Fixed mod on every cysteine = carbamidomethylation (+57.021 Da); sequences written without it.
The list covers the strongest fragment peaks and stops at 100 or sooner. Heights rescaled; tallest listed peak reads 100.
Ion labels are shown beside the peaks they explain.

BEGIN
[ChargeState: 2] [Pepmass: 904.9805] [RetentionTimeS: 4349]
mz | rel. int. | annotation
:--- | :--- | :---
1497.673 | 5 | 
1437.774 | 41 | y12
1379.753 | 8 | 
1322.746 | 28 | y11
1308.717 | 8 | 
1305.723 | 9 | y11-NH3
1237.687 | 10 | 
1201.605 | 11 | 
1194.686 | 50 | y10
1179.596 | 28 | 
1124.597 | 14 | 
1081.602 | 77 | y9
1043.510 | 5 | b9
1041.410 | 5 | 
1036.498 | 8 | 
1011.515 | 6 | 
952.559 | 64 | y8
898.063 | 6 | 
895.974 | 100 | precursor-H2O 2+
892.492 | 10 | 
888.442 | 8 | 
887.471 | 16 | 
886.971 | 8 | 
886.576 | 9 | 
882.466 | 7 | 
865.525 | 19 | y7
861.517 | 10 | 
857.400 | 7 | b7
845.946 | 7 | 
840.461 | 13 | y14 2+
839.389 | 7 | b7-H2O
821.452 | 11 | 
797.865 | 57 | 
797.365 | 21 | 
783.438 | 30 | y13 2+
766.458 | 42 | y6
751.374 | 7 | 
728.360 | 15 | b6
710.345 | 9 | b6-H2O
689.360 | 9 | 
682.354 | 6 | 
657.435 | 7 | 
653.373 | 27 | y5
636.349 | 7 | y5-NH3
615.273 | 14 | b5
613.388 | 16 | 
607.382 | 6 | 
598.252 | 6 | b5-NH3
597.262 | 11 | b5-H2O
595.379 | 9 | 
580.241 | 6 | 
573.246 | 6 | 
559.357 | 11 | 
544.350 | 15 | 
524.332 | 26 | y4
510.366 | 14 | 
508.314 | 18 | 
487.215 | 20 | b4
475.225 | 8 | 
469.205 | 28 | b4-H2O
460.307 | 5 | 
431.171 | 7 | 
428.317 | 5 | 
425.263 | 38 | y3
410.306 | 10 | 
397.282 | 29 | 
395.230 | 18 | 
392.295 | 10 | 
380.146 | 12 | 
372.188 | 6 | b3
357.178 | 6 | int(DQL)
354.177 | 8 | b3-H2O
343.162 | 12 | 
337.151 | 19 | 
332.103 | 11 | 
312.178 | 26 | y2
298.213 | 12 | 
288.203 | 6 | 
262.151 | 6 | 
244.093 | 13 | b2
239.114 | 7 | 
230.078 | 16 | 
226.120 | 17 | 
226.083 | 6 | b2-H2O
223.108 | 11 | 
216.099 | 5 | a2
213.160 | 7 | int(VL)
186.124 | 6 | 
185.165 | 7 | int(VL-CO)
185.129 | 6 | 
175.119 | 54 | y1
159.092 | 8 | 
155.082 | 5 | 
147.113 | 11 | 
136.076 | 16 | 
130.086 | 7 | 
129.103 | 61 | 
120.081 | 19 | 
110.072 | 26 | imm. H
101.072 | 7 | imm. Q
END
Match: ENKDQLESVLEVLHR, probability 0.99
Modified residues: none; Elemental formula: C77H129N23O27; Monoisotopic mass: 1807.9428 Da; Precursor mass error: +2.0 ppm; Matched intensity: 53%; Protein match: Pleckstrin homology domain-containing family A member 7 (PLEKHA7, Q6IQ23); Taxon: Homo sapiens; Observed mass: 1807.946 Da; Residues the ladder does not order: none

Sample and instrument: The sample comes from Homo sapiens. Sample details: material: kidney tissue; method: LC-MS/MS, Q Exactive HF. Digestion of the proteins employed trypsin. The spectra were recorded with HCD fragmentation.